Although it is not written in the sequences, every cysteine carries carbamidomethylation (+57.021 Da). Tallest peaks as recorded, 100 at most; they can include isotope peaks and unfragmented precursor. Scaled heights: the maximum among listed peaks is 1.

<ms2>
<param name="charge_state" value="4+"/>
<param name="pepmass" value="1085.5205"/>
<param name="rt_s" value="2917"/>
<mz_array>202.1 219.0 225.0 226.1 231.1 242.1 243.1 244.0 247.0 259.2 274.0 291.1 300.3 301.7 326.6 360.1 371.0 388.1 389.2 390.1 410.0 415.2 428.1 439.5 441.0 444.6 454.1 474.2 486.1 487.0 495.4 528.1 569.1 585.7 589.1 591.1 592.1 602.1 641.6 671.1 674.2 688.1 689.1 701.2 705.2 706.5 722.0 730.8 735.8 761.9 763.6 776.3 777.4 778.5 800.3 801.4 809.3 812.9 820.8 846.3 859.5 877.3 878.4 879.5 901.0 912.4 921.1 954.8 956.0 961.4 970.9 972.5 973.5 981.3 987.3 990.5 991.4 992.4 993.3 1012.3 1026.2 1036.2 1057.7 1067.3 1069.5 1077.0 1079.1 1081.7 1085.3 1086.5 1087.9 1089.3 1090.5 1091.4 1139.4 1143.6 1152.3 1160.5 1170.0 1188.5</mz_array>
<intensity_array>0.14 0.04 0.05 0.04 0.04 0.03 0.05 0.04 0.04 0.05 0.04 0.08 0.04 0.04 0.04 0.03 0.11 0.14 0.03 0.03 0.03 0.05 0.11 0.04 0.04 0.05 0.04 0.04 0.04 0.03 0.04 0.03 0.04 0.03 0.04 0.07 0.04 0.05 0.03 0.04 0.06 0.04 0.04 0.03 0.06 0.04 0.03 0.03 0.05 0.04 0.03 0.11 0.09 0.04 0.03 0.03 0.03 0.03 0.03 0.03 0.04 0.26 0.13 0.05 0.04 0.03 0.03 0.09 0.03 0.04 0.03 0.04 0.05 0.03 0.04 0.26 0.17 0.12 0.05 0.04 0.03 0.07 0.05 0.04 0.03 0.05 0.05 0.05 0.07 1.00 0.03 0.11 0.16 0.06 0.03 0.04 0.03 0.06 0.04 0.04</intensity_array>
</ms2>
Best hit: NSGELTFLNHQLIDGPSPCHVSVDDQNQFVLTANYHSGK
Probability correct: 90%
PTMs: only the fixed ones | Formula: C188H284N54O63S | Backbone bonds with an ion: 12 of 38 | Taxon: Bacillus subtilis | Residues the ladder does not order: N1-S2, G3-E4, L5-T6, F7-Q26, N27-F29, S37-K39
Explained peaks: 202.1 b2; 231.1 a3; 291.1 y3; 371.0 b4-NH3; 388.1 b4; 389.2 b4 iso1; 428.1 y4; 591.1 y5; 592.1 y5 iso1; 602.1 b6; 705.2 y6; 776.3 y7; 877.3 y8; 878.4 y8 iso1; 954.8 b26^3; 990.5 y9; 991.4 y9 iso1; 1089.3 y10

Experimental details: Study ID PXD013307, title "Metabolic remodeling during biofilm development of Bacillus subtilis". The origin of the sample is Bacillus subtilis subsp. subtilis NCIB 3610 = ATCC 6051 = DSM 10. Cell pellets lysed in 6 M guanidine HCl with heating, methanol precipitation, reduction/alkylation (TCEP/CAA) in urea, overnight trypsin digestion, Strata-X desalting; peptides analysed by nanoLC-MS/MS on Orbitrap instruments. Recorded for this sample: strain: NCIB 3610; material: pellicle biofilm cells; time: 32 h. The digesting enzyme was trypsin. The spectra were recorded with HCD fragmentation. Expect fragment mass errors of up to 0.5 m/z.